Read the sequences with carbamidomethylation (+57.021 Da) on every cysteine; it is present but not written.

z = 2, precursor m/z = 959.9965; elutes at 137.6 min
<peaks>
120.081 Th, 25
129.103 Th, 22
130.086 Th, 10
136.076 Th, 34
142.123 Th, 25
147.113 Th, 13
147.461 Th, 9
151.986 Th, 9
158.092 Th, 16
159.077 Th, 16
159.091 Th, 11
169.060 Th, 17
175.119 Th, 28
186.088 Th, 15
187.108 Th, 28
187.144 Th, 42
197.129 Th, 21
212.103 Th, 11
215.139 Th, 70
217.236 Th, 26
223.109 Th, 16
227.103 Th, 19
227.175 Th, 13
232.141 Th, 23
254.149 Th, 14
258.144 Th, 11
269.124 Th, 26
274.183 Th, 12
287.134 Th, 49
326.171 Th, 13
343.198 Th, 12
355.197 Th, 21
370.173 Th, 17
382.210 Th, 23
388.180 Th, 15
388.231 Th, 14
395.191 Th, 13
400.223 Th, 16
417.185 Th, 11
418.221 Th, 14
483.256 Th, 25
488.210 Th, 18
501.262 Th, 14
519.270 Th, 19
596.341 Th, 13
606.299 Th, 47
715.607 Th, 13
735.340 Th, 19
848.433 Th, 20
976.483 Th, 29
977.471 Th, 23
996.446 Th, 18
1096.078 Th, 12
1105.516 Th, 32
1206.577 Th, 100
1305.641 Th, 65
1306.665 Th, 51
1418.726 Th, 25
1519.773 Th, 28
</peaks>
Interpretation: LTGQTLVTEQLESTWGR (prob. 99%)
Modified residues: none
Chemical formula: C83H135N23O29
Error: -0.6 ppm
Share of listed intensity explained: 62%
Bond coverage: 14 of 16
Protein match: hydrogenase (acceptor) (hybC, B4F2X0)
Neutral mass: 1917.978 Da
Explained peaks:
y1-NH3: 158.09
int(TG): 159.08
immonium W: 159.09
y1: 175.12
int(GQ): 186.09
a2: 187.14
b2-H2O: 197.13
b2: 215.14
y2: 232.14
b3-H2O: 254.15
int(TGQ-H2O): 269.12
int(TGQ): 287.13
int(QTL): 343.20
b4-H2O: 382.21
int(TGQT): 388.18
b4: 400.22
y3: 418.22
b5-H2O: 483.26
b5: 501.26
y4: 519.27
b6-H2O: 596.34
y5: 606.30
y6: 735.34
y7: 848.43
y8: 976.48
y9: 1105.52
y10: 1206.58
y11: 1305.64
y12: 1418.73
y13: 1519.77

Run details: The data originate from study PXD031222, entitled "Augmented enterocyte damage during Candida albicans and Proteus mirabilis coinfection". The study covers Candida albicans and Proteus mirabilis HI4320. The sample: strain: HI4320; medium: KBM cell culture medium; treatment: none (unconditioned medium); time: 5 h. The protease here was trypsin. MS/MS acquired on Q Exactive HF.